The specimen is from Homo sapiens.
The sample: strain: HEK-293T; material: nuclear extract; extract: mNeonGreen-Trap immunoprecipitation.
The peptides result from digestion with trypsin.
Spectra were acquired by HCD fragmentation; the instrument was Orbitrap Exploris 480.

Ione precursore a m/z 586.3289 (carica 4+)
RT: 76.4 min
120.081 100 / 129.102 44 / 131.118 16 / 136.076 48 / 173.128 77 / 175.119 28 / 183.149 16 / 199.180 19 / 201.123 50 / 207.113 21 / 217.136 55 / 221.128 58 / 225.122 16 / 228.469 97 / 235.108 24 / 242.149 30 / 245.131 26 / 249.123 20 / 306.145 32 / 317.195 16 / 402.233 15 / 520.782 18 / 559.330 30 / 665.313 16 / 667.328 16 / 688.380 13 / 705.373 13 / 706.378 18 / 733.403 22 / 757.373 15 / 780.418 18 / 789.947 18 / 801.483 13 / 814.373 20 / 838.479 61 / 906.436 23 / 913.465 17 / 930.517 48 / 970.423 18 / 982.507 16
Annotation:
m/z 982.507: y8
m/z 733.403: y12 2+
m/z 789.947: y13 2+
m/z 838.479: y14 2+
m/z 559.330: y14 3+
m/z 249.123: b2
m/z 129.102: y1-H2O
m/z 221.128: a2
m/z 306.145: int SFA
m/z 120.081: imm. F
Shortlist:
1. TFSFAIPLIEKLHGELQDRK, probability 90%
Modifications: none
Chemical formula: C108H172N28O30
Calculated monoisotopic mass: 2341.2794 Da
Protein: Nucleolar RNA helicase 2 (DDX21, Q9NR30)
Neutral mass: 2341.286 Da
Order taken from the database: T1-F2, S3-I6, I9-L12, H13-K20